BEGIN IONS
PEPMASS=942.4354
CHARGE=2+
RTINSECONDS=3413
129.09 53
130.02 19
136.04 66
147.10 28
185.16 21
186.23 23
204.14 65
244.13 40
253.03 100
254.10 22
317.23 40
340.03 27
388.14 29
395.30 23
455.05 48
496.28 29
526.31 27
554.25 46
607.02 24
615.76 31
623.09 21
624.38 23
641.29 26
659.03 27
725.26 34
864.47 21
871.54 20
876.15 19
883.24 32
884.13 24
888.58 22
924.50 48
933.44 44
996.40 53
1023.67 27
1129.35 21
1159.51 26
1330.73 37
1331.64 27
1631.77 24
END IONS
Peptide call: DHSDVSNQLYACYAIGK - 99%
Modifications: none; Explained intensity: 72%; Backbone bonds with an ion: 14 of 16; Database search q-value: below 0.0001; Neutral mass: 1882.856 Da; Order taken from the database: D1-H2, C12-Y13
Annotated peaks: y1 at 147.10 | y2 at 204.14 | y3 at 317.23 | y4 at 388.14 | y7 at 725.26 | y8 at 888.58 | y10 at 1129.35 | y12 at 1330.73 | y15 at 1631.77 | b2 at 253.03 | b3 at 340.03 | b4 at 455.05 | b5 at 554.25 | b6 at 641.29 | b8 at 883.24 | b9 at 996.40 | b10 at 1159.51 | b11²⁺ at 615.76 | y1-H2O at 129.09 | y2-H2O at 186.23 | y16-H2O²⁺ at 876.15 | b6-H2O at 623.09 | a5 at 526.31 | p-H2O²⁺ at 933.44 | imm(Y) at 136.04 | y12+i at 1331.64

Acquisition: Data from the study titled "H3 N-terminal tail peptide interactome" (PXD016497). This sample is of Xenopus laevis origin. Recorded for this sample: material: egg extract; extract: biotinylated H3.3 N-terminal tail peptide pull-down, streptavidin beads. The protein sample was treated with trypsin for digestion. Acquired on Orbitrap Fusion with HCD. Low-resolution MS/MS; allow 0.5 m/z on fragment masses.